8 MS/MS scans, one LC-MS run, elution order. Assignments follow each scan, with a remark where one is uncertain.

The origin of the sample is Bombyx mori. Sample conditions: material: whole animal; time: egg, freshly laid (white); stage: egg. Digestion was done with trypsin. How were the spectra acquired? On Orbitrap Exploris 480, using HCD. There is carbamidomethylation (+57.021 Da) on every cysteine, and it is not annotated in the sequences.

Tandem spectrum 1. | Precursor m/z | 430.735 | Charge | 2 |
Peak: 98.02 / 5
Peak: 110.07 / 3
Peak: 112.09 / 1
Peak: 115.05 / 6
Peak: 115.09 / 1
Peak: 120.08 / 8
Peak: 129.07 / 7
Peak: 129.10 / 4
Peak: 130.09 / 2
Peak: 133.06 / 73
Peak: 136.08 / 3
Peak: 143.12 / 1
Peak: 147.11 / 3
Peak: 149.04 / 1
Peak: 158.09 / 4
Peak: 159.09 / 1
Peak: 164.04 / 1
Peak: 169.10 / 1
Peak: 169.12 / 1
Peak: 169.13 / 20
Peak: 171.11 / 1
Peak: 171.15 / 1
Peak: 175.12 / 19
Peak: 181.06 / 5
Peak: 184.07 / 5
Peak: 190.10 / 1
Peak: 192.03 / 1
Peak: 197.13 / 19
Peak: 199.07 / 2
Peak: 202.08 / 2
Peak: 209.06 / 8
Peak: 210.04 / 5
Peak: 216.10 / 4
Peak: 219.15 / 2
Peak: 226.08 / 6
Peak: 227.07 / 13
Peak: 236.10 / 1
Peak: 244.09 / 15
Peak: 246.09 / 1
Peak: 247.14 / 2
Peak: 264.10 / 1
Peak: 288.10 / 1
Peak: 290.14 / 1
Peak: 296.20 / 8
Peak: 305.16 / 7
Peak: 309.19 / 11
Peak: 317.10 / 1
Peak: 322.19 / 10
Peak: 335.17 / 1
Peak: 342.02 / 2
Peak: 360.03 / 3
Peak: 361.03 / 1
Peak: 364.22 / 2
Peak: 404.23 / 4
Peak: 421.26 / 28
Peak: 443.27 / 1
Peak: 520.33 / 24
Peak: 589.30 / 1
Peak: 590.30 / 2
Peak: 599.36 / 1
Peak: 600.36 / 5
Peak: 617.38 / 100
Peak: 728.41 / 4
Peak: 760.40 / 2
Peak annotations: 175.12 -> y1, 322.19 -> y2, 421.26 -> y3, 520.33 -> y4, 617.38 -> y5, 309.19 -> y5 2+, 244.09 -> b2, 158.09 -> y1-NH3, 305.16 -> y2-NH3, 404.23 -> y3-NH3, 600.36 -> y5-NH3, 728.41 -> y6-NH3, 226.08 -> b2-H2O, 227.07 -> b2-NH3, 216.10 -> a2, 169.13 -> internal-PV-CO, 197.13 -> internal-PV, 219.15 -> internal-VF-CO, 247.14 -> internal-VF, 296.20 -> internal-PVV, 443.27 -> internal-PVVF, 112.09 -> imm R-NH3, 120.08 -> imm F
Proposed peptide: DQPVVFR
Confidence: very likely
Modifications: none; Explained intensity: 65%; Bond coverage: 5 of 6; Protein's organism: Bombyx mori; Neutral mass: 859.455 Da

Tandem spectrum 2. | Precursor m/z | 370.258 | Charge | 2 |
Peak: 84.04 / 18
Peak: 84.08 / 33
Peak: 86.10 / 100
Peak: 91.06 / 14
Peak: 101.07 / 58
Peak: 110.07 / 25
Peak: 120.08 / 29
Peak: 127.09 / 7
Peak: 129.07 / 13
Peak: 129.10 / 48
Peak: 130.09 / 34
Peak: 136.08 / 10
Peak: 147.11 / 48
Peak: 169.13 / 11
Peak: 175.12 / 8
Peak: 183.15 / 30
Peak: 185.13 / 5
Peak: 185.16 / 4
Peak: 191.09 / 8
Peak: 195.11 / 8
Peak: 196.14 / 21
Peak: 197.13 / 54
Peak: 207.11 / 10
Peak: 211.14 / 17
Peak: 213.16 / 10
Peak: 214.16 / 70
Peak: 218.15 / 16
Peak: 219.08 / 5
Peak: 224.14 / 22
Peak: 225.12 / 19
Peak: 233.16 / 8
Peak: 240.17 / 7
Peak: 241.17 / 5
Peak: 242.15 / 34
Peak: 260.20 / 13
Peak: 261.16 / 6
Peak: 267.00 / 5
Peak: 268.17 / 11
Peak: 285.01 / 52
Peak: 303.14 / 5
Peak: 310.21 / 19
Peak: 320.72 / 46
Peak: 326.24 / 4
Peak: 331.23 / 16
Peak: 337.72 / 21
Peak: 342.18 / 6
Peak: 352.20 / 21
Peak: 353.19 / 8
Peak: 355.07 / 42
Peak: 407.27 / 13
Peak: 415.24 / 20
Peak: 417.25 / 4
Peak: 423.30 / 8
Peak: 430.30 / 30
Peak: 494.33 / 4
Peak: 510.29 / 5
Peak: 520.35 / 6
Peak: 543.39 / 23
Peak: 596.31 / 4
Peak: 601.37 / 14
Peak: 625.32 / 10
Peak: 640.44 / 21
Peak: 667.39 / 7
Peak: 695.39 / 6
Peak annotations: 147.11 -> y1, 218.15 -> y2, 331.23 -> y3, 430.30 -> y4, 543.39 -> y5, 640.44 -> y6, 320.72 -> y6 2+, 197.13 -> b2, 310.21 -> b3, 129.10 -> y1-H2O, 130.09 -> y1-NH3, 169.13 -> a2, 326.24 -> internal-IVL, 423.30 -> internal-PIVL, 494.33 -> internal-PIVLA, 84.08 -> imm K-NH3, 86.10 -> imm L/I
Proposed peptide: VPIVLAK
Confidence: very likely
Modifications: none; Explained intensity: 41%; Bond coverage: 6 of 6; Protein's organism: Bombyx mori; Neutral mass: 738.501 Da

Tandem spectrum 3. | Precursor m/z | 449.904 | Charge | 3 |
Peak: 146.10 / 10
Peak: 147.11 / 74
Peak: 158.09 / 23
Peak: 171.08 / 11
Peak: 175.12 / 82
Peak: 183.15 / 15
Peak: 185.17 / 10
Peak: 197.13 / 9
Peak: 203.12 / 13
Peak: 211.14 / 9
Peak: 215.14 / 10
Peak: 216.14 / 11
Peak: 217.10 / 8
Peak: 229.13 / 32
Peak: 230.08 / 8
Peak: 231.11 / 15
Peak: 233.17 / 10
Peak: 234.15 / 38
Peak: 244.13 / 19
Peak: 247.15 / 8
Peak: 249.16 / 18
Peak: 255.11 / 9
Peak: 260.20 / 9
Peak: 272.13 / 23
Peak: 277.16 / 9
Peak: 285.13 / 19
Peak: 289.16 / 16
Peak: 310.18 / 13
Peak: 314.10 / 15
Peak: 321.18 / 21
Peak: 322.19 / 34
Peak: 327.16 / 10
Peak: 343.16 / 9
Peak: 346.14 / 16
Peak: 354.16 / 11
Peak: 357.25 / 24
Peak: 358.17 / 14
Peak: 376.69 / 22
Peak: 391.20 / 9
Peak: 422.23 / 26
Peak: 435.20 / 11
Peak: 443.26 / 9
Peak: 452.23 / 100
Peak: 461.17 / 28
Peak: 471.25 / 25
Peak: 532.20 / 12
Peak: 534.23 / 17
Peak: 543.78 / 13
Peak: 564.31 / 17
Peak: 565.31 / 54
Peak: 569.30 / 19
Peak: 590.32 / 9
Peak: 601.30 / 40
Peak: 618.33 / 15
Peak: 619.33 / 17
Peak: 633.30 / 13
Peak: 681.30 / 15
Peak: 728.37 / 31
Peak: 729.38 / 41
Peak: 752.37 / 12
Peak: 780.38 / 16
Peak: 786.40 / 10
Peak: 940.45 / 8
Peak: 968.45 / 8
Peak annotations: no ion series assigned
Proposed peptide: unknown
Neutral mass: 1346.690 Da

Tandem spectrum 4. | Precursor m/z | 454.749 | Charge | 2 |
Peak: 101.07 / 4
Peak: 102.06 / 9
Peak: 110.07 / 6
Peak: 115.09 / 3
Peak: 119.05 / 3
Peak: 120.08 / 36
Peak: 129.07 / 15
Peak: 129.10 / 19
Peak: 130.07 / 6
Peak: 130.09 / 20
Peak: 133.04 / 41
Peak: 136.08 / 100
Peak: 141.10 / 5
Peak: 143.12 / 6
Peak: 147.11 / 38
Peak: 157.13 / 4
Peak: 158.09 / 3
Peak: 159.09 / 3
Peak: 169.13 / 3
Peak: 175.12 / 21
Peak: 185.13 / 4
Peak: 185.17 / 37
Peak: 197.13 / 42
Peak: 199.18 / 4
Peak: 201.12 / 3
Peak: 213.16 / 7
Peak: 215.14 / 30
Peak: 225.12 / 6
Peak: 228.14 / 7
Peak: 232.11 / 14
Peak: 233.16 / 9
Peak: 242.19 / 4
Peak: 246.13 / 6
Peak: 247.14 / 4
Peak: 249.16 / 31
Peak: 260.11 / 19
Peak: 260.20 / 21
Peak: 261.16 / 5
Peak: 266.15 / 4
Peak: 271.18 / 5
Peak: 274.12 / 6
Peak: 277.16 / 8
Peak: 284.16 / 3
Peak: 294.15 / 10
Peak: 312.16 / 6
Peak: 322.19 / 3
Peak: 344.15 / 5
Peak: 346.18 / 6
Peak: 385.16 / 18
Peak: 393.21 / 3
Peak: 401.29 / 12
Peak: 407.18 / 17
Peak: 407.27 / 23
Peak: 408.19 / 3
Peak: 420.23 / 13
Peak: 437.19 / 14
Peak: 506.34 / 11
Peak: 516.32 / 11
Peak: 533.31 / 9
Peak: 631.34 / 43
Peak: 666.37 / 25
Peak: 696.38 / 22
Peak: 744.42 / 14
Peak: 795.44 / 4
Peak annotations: 147.11 -> y1, 260.20 -> y2, 407.27 -> y3, 506.34 -> y4, 666.37 -> y5, 129.10 -> y1-H2O, 130.09 -> y1-NH3, 242.19 -> y2-H2O, 225.12 -> b2-H2O, 385.16 -> b3-H2O, 102.06 -> a1, 215.14 -> a2, 407.18 -> internal-CVF, 120.08 -> imm F, 133.04 -> imm C(cam)
Proposed peptide: EICVFLK
Confidence: very likely
Modifications: only the fixed ones; Explained intensity: 35%; Bond coverage: 5 of 6; Neutral mass: 907.483 Da

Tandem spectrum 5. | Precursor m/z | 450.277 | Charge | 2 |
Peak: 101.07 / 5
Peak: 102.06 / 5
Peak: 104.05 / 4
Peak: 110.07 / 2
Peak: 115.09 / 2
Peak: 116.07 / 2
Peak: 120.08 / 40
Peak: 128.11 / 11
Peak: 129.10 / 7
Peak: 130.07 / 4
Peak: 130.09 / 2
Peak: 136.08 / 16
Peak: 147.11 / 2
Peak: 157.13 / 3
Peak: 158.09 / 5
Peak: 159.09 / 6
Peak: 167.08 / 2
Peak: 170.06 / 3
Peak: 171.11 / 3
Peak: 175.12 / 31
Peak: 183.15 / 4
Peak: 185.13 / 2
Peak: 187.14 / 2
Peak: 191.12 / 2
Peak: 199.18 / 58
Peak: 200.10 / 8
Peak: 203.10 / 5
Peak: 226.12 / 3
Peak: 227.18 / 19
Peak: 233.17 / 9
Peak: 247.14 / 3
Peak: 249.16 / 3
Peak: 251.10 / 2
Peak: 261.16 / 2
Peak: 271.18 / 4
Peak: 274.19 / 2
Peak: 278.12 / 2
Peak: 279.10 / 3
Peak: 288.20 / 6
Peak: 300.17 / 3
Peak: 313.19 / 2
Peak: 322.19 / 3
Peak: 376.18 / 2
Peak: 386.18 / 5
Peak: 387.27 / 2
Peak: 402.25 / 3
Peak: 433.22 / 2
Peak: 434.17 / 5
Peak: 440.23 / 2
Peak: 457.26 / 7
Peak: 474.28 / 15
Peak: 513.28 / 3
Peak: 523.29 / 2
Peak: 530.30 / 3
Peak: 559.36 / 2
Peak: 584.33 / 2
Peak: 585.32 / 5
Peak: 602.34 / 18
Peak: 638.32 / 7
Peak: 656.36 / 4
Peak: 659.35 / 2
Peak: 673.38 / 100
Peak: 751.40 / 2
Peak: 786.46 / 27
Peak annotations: 175.12 -> y1, 288.20 -> y2, 474.28 -> y3, 602.34 -> y4, 673.38 -> y5, 786.46 -> y6, 227.18 -> b2, 158.09 -> y1-NH3, 271.18 -> y2-NH3, 457.26 -> y3-NH3, 584.33 -> y4-H2O, 585.32 -> y4-NH3, 656.36 -> y5-NH3, 199.18 -> a2, 157.13 -> internal-LA-CO, 185.13 -> internal-LA, 200.10 -> internal-AQ, 300.17 -> internal-WL, 313.19 -> internal-LAQ, 386.18 -> internal-AQW, 101.07 -> imm Q, 159.09 -> imm W
Proposed peptide: LLAQWLR
Confidence: near certain
Modifications: none; Explained intensity: 64%; Bond coverage: 6 of 6; Protein's organism: Bombyx mori; Neutral mass: 898.539 Da

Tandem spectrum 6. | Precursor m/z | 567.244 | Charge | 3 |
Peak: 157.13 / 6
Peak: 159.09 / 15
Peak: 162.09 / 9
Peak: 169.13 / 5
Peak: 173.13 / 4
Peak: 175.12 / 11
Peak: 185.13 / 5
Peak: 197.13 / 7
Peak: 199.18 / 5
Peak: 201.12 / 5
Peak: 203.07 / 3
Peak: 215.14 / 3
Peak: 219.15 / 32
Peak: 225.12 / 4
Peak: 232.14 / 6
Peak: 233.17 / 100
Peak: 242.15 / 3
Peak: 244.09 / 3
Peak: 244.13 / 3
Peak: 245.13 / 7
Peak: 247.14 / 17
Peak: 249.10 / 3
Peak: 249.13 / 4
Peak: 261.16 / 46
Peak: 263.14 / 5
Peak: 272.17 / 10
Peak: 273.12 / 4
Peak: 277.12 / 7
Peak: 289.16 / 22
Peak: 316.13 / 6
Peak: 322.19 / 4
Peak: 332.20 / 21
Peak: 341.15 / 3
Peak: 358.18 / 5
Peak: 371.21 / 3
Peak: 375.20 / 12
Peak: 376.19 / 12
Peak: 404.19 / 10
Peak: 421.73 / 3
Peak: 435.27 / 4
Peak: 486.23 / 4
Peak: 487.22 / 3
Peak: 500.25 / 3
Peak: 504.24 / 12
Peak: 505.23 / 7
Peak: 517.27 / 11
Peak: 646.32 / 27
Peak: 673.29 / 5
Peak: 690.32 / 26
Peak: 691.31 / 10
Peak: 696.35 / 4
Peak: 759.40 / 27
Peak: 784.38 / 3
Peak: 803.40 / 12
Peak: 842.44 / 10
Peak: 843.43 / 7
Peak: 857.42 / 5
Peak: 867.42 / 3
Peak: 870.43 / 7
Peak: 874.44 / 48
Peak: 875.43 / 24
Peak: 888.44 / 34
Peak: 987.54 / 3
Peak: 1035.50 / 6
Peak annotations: no ion series assigned
Proposed peptide: none found
Neutral mass: 1698.710 Da

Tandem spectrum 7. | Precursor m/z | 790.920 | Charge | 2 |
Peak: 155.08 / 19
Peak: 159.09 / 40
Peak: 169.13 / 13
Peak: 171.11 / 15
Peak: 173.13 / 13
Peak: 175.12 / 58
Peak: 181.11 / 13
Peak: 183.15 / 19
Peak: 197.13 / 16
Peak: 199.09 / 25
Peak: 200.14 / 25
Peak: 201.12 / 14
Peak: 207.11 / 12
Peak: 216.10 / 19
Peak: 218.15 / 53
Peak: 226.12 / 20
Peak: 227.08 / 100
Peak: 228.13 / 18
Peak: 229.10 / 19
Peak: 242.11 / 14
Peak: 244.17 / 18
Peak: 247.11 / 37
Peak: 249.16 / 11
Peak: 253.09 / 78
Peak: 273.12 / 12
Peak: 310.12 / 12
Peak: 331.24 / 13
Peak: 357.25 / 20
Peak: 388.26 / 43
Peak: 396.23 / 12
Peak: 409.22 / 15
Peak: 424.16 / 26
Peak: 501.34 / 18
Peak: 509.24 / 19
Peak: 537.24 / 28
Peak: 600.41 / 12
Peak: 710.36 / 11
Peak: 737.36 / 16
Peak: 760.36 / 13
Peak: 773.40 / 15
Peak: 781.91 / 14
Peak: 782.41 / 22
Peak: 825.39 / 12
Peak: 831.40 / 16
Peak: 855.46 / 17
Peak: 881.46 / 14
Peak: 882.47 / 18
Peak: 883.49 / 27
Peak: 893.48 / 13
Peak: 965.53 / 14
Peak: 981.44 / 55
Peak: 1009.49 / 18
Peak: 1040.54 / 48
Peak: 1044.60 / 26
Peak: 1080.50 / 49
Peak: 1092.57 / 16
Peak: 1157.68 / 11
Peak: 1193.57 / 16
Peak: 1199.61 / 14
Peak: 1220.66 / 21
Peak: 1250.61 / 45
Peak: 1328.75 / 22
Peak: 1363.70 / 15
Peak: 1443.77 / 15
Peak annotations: no ion series assigned
Proposed peptide: unidentified
Neutral mass: 1579.825 Da

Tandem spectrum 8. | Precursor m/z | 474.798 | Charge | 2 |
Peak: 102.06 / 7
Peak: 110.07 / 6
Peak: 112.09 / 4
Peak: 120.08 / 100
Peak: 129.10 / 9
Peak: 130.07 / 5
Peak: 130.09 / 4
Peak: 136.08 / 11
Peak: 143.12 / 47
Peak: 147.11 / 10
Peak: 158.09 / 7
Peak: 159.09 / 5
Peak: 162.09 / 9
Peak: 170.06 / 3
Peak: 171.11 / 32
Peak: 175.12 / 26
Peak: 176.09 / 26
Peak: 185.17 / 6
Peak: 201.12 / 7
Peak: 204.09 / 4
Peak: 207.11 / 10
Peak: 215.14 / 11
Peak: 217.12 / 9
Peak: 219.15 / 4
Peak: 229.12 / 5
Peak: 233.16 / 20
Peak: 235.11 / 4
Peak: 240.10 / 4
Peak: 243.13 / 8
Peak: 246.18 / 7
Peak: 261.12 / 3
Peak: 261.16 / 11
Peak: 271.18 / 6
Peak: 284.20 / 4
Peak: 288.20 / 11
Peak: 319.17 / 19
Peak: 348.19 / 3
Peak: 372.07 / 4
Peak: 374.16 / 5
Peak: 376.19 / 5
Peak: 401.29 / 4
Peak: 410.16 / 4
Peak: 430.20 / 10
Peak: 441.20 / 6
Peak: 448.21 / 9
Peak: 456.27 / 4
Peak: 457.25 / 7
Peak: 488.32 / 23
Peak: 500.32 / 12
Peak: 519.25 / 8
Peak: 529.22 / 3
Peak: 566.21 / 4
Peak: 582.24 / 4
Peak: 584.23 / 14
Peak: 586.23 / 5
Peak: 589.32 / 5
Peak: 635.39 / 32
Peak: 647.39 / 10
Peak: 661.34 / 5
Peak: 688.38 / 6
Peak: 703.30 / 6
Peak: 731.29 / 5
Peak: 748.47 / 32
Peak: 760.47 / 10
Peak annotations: no ion series assigned
Proposed peptide: none found
Neutral mass: 947.581 Da